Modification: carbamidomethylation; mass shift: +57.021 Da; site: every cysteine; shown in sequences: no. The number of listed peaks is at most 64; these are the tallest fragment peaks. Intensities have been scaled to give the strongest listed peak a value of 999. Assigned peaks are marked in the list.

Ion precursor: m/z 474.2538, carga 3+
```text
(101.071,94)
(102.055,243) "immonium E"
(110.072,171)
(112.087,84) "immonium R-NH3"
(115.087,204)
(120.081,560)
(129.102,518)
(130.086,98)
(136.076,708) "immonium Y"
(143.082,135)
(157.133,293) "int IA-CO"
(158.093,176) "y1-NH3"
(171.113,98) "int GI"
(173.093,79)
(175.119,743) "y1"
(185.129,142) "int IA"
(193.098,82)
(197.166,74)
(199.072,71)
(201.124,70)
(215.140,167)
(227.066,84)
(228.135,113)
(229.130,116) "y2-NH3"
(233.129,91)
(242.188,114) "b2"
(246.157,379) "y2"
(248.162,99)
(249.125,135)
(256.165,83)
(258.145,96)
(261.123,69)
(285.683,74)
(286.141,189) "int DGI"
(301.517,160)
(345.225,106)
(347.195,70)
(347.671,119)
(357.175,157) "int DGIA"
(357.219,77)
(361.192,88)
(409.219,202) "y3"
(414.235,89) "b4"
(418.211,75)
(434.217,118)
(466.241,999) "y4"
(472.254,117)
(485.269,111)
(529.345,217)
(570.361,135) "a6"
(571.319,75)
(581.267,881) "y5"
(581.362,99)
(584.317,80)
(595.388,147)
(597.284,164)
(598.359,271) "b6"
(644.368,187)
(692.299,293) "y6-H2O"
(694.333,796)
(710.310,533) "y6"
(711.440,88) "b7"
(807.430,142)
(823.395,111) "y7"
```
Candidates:
1. LKDGIALEDGYAR: 98%
Modified residues: none; Chemical formula: C62H101N17O21; Theoretical neutral mass: 1419.7358 Da; Mass error: +2.7 ppm; Matched intensity: 54%; Cleavages seen: 9 of 12; Precursor neutral mass: 1419.740 Da

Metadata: Species sampled: Streptomyces peucetius subsp. caesius. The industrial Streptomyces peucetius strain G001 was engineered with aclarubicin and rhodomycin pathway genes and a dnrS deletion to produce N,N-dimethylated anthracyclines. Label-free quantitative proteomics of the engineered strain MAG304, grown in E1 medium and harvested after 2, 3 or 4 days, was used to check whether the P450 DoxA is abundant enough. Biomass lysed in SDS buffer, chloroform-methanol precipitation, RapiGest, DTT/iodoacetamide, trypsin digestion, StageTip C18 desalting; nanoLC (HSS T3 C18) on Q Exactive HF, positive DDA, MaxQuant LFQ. Protease for the digest: trypsin. Instrument used: Q Exactive HF. Fragmentation used: HCD.